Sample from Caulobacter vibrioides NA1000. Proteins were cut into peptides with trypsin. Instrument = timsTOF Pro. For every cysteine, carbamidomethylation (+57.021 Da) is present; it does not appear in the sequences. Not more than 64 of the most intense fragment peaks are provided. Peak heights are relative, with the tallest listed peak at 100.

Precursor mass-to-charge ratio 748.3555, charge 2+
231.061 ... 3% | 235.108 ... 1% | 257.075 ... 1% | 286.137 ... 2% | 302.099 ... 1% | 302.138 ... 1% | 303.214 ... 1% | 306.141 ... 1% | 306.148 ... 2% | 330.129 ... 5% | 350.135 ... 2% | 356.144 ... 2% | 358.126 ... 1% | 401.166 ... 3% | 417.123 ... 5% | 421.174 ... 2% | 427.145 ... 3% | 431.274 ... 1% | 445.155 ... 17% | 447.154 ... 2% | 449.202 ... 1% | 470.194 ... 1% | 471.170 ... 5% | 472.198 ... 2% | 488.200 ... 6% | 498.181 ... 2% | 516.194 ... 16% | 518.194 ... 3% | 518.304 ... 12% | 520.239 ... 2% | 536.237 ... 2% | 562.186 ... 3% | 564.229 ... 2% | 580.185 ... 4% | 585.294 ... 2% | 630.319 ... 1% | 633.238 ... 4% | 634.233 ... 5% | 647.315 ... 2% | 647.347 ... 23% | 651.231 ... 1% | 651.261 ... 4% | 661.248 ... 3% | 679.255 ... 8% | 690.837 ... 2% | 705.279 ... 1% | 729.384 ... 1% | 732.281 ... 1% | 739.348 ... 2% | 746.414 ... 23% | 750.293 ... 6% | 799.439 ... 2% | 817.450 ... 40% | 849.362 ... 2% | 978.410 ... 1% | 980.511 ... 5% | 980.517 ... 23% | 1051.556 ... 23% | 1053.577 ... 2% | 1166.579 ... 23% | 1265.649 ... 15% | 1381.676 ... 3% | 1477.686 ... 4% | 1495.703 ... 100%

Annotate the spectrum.
1495.703  p
817.450  y(7)
1166.579  y(10)
1051.556  y(9)
647.347  y(5)
980.517  y(8)
746.414  y(6)
445.155  b(4)
516.194  b(5)
1265.649  y(11)
518.304  y(4)
679.255  b(6)
750.293  b(7)
488.200  a(5)
330.129  b(3)
651.261  a(6)
427.145  b(4)-H2O
231.061  b(2)
661.248  b(6)-H2O
401.166  internal DVDA
350.135  internal DAY
498.181  b(5)-H2O
799.439  y(7)-H2O
849.362  b(8)
421.174  internal DAYA
690.837  y(12)++
739.348  p-H2O++
732.281  b(7)-H2O
729.384  y(6)-NH3
978.410  b(9)
449.202  internal VDAY
630.319  y(5)-NH3
303.214  y(2)
431.274  y(3)
302.138  a(3)
235.108  internal AY

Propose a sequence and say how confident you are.
DDVDAYAVESQKR 99%